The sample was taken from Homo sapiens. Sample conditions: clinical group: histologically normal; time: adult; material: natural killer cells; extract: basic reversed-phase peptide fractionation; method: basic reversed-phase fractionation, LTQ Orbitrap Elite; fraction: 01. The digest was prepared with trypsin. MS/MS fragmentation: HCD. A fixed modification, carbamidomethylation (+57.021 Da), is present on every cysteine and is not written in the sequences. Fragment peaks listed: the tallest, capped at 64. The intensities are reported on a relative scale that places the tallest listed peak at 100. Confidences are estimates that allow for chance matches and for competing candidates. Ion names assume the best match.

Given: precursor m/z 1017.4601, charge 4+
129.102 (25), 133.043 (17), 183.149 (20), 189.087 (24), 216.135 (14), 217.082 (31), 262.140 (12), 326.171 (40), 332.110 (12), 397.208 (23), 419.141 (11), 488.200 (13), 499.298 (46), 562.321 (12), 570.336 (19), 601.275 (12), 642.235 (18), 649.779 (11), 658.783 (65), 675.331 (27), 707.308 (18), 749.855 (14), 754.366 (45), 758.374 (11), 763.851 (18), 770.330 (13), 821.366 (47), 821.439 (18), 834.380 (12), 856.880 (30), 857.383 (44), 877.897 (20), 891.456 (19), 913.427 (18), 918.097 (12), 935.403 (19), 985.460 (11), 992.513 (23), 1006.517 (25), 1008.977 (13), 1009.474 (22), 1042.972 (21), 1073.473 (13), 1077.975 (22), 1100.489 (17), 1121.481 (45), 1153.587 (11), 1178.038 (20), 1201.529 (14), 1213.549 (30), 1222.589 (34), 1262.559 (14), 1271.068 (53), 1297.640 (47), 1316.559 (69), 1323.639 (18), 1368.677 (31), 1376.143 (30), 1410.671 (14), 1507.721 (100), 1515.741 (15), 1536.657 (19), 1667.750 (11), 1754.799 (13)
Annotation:
* 262.140 = y2+ +DK
* 562.321 = y5+ +TAK
* 891.456 = y8+ +SQN
* 992.513 = y9+ +T
* 1222.589 = y11+ +TE
* 1323.639 = y12+ +T
* 1410.671 = y13+ +S
* 1507.721 = y14+ +P
* 754.366 = y14++
* 1667.750 = y15+ +C
* 834.380 = y15++
* 1754.799 = y16+ +S
* 877.897 = y16++
* 935.403 = y17++ +D
* 1077.975 = y20++ +GDL
* 1121.481 = y21++ +S
* 1178.038 = y22++ +L
* 1213.549 = y23++ +A
* 1271.068 = y24++ +D
* 1376.143 = y26++ +PI
* 217.082 = b2+ +SE
* 332.110 = b3+ +D
* 419.141 = b4+ +S
* 675.331 = b6+ +KK
* 1073.473 = b10+
* 1201.529 = b11+ +Q
* 601.275 = b11++
* 1316.559 = b12+ +D
* 658.783 = b12++
* 707.308 = b13++ +P
* 763.851 = b14++ +I
* 821.366 = b15++ +D
* 856.880 = b16++ +A
* 913.427 = b17++ +L
* 985.460 = b19++ +SG
* 1042.972 = b20++ +D
* 129.102 = y1-H2O+
* 1262.559 = y24-NH3++
* 649.779 = b12-H2O++
* 189.087 = a2+
* 216.135 = int. SK
* 326.171 = int. DPI
* 397.208 = int. PIDA
* 642.235 = int. PADDQD
* 133.043 = imm. C(cam)
* 857.383 = b16++ isotope
Hits:
1) SEDSKKPADDQDPIDALSGDLDSCPSTTETSQNTAKDK (very strong)
PTMs: only the fixed ones
Calculated mass: 4065.8081 Da
Mass error: +0.8 ppm
Share of listed intensity explained: 77%
Protein: Calpastatin (CAST, P20810)
Species: Homo sapiens
Neutral mass: 4065.811 Da